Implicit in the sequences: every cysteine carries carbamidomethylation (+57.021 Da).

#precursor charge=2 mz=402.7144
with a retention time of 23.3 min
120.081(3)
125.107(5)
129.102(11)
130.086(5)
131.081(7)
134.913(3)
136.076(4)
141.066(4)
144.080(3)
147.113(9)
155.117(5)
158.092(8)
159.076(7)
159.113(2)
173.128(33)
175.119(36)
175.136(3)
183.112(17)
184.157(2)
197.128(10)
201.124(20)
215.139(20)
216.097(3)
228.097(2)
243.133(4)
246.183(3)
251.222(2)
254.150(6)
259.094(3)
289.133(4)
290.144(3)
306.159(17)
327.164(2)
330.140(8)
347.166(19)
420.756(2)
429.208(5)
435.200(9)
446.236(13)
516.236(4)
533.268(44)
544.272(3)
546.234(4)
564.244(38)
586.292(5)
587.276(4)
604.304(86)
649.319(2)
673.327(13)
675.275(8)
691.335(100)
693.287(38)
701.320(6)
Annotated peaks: 131.081 = internal SA-CO; 141.066 = internal SA-H2O; 158.092 = y1-NH3; 159.076 = internal SA; 173.128 = a2; 175.119 = y1; 183.112 = b2-H2O; 201.124 = b2; 254.150 = b3-H2O; 290.144 = y2; 330.140 = y3-NH3; 347.166 = y3; 429.208 = y4-NH3; 446.236 = y4; 516.236 = y5-NH3; 533.268 = y5; 586.292 = y6-H2O; 587.276 = y6-NH3; 604.304 = y6; 673.327 = y7-H2O; 691.335 = y7
Call: LSASVGDR
Posterior probability: 0.99
Chemical formula: C32H57N11O13 | Calculated monoisotopic mass: 803.4137 Da | Mass error: +0.6 ppm | Explained intensity: 65% | Cleavages seen: 7 of 7 | Observed mass: 803.414 Da | Termini: one end was not made by the enzyme

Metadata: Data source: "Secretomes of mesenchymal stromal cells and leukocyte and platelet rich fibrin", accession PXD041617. This sample is of Homo sapiens origin. Peptides were generated by digestion with trypsin. Note that the data were acquired on LTQ Orbitrap Elite with HCD fragmentation.